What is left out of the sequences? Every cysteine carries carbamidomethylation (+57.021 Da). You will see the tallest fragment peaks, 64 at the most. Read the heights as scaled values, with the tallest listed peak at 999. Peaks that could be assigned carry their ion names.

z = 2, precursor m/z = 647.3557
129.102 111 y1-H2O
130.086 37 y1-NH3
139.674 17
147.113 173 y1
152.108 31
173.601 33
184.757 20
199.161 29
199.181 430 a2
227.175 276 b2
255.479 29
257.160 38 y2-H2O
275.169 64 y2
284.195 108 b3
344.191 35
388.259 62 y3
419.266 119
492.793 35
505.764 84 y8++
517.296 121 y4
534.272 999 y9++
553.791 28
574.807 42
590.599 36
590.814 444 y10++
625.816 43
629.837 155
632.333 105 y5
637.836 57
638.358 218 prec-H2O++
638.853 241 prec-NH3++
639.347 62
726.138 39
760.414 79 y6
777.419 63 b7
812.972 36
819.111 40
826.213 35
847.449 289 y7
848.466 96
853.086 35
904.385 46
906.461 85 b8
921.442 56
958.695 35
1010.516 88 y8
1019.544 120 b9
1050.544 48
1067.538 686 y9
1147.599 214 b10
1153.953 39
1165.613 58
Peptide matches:
- LLGYSKDELQK, confident
Error: -0.6 ppm; Intensity explained: 79%; Observed mass: 1292.697 Da

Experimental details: Sample conditions: run type: standard. MS/MS fragmentation: HCD. Material: synthetic peptides.